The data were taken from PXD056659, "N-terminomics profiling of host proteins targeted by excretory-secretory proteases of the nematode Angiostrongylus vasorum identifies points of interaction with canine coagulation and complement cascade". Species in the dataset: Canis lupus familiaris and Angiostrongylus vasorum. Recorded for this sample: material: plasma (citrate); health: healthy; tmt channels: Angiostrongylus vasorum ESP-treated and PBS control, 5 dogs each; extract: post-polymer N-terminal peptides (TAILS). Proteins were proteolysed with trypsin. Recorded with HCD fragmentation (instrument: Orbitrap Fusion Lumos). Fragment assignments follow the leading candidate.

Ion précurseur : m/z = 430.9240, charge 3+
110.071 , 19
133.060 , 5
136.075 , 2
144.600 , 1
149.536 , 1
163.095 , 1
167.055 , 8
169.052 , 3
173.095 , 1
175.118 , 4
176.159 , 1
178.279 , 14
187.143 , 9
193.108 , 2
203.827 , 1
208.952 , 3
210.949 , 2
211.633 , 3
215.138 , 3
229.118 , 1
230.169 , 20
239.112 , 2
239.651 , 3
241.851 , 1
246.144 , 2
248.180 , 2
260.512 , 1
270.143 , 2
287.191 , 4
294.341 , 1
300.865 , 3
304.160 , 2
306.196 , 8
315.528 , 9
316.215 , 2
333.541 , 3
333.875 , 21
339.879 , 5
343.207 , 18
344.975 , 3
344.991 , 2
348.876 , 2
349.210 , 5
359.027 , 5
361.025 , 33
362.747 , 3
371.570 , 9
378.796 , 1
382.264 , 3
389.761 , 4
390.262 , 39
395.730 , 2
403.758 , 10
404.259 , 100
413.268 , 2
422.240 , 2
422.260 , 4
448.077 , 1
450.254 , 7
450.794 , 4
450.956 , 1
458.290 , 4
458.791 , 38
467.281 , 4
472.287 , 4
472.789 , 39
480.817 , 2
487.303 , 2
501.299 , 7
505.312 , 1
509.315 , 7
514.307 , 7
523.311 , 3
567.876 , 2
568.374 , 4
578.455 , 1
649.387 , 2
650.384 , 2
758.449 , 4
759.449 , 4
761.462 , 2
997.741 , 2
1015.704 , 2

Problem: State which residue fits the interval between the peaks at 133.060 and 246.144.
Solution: A residue mass of 113.084, that of leucine or isoleucine (L/I), matches the observed gap of 113.084.

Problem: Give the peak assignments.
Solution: 133.060 (y1), 246.144 (y2), 287.191 (b1), 450.254 (b2), 404.259 (b3²⁺), 472.789 (b4²⁺), 523.311 (b5²⁺), 229.118 (y2-NH3), 514.307 (b5-H2O²⁺), 422.260 (a2), 110.071 (imm. H), 136.075 (imm. Y), 230.169 (tag ion)

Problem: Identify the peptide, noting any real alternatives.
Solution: [TMT6plex]-GYK[TMT6plex]HTLN (strong)

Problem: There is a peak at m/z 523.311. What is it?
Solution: It is b5²⁺ at m/z 523.311: the first 5 residues (GYKHT), charge 2+.

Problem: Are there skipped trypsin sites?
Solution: Missed cleavage count: 1; located after K3.

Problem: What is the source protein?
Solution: Alpha-2-HS-glycoprotein (AHSG, P12763, Bos taurus), residues 55 to 61 (not unique: other genes encoding it, 1).

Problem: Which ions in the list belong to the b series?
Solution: b1, b2, b3, b4 and b5.